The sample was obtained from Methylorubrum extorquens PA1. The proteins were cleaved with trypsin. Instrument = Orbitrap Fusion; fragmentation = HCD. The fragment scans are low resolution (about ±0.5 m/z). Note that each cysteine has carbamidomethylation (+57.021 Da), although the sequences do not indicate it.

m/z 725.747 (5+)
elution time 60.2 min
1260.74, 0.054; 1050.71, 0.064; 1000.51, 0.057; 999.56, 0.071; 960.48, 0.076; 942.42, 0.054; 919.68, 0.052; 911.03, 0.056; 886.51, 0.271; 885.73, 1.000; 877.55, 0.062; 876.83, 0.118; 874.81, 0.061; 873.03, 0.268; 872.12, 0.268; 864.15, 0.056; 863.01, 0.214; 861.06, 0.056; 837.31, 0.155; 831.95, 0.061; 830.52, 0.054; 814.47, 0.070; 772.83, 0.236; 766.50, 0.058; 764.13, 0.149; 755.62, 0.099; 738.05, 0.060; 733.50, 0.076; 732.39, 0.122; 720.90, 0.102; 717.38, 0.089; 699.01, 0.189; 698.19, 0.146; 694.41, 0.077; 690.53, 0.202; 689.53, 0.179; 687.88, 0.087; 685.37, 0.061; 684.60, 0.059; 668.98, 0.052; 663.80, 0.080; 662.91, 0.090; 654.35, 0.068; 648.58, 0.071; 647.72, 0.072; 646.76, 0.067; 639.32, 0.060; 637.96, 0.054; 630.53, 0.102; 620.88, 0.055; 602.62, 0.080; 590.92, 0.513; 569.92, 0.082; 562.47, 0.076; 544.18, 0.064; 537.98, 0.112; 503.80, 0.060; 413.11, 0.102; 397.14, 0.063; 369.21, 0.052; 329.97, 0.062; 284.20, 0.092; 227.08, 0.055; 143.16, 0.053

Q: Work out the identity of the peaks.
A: 732.39: y6, 960.48: y8 +EV, 537.98: y9++ +N, 602.62: y10++ +E, 1260.74: y11 +G, 837.31: y15++, 885.73: y16++ +P, 999.56: y18++ +DL, 413.11: b4, 284.20: b6++ +PG, 766.50: b8 +AQ, 562.47: b12++, 590.92: b13++ +G, 662.91: b15++ +SG, 698.19: b16++ +A, 764.13: b17++ +M, 872.12: b19++ +TD, 863.01: b19-H2O++

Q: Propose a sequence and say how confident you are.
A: HSMGPGAQGKGDGSGAMTDLPEGILGENEVLSNRDK
Conf.: 99%

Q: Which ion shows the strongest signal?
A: The ion at m/z 885.73 is y16++, corresponding to the last 16 residues (PEGILGENEVLSNRDK), charge 2+.

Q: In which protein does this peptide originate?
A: Uncharacterized protein (TK0001_1561, A0A2N9ALI9), residues 7 to 42 (not unique: other genes encoding it, 1).